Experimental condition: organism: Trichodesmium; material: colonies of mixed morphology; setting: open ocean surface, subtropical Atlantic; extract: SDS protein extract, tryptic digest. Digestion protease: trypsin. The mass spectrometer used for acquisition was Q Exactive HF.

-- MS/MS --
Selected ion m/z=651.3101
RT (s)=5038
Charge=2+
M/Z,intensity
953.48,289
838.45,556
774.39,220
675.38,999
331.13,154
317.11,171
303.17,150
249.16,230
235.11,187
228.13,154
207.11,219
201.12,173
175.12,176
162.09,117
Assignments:
- 175.12: y1
- 207.11: a2
- 235.11: b2
- 303.17: y2
- 317.11: int SND
- 331.13: b3-H2O
- 675.38: y6
- 838.45: y7
- 953.48: y8
Peptide: FSNDYGTLTQR
Chance of being right: 99%
Calculated monoisotopic mass: 1300.6048 Da; Precursor error: +0.7 ppm; Explained intensity: 76%; Cleavages seen: 6 of 10; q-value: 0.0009; Measured neutral mass: 1300.606 Da